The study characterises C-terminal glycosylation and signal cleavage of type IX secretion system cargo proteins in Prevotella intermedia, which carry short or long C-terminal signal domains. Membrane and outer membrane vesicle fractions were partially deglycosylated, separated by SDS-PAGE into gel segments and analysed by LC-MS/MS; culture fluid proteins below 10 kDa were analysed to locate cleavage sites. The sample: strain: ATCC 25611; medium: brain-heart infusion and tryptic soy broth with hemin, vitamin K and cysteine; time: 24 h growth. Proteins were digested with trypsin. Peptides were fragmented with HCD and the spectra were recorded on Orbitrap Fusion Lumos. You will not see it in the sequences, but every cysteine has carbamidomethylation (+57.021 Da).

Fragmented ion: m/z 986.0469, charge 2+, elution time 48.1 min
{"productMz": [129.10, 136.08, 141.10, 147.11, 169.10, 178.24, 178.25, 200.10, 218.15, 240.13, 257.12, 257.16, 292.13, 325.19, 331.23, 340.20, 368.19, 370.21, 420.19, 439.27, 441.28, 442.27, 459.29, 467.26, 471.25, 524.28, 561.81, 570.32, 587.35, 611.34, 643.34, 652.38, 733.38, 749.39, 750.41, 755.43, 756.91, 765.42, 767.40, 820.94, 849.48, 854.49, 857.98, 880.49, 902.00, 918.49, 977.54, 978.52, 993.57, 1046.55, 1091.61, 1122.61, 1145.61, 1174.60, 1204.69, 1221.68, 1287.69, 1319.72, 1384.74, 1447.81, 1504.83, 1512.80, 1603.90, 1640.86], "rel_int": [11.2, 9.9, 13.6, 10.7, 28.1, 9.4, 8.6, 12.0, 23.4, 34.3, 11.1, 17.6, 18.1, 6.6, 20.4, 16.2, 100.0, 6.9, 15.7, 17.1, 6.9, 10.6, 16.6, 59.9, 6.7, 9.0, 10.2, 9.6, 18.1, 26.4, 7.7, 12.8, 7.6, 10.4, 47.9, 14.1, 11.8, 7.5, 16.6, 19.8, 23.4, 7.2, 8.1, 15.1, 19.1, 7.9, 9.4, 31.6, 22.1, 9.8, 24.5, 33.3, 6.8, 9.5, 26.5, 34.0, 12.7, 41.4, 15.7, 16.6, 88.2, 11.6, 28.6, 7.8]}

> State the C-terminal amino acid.
K (lysine).

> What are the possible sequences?
PAAQVGKDLLEVYQQIAK [99%]

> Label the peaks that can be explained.
368.19 (b4) | 1504.83 (y13) | 467.26 (b5) | 750.41 (y6) | 1319.72 (y11) | 240.13 (b3) | 1221.68 (b12) | 1122.61 (b11) | 978.52 (y8) | 1603.90 (y14) | 169.10 (b2) | 1204.69 (y10) | 611.34 (b12^2) | 1091.61 (y9) | 218.15 (y2) | 849.48 (y7) | 993.57 (b10) | 331.23 (y3) | 820.94 (b15^2) | 902.00 (y16^2) | 587.35 (y5) | 292.13 (internal-YQ) | 439.27 (a5) | 1447.81 (y12) | 767.40 (b8) | 459.29 (y4) | 340.20 (a4) | 420.19 (internal-YQQ) | 1384.74 (b13) | 880.49 (b9) | 141.10 (a2) | 652.38 (b7) | 200.10 (internal-AQ) | 756.91 (b14^2) | 1512.80 (b14) | 129.10 (y1-H2O) | 257.12 (internal-QQ) | 147.11 (y1) | 442.27 (y4-NH3) | 749.39 (b8-H2O) | 561.81 (b11^2) | 136.08 (immonium Y) | 570.32 (y5-NH3) | 977.54 (precursor-NH3^2) | 524.28 (b6) | 857.98 (y15-NH3^2) | 1640.86 (b15) | 733.38 (y6-NH3) | 441.28 (y4-H2O) | 370.21 (internal-QQI) | 471.25 (internal-DLLE)

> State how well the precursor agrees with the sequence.
The deviation from the calculated m/z of 986.0491 is -2.2 ppm.

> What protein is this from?
Dipeptidyl-peptidase (CTM59_08010, A0A2M8TJI1), residues 509 to 526; the same sequence is also encoded elsewhere (other genes: 10).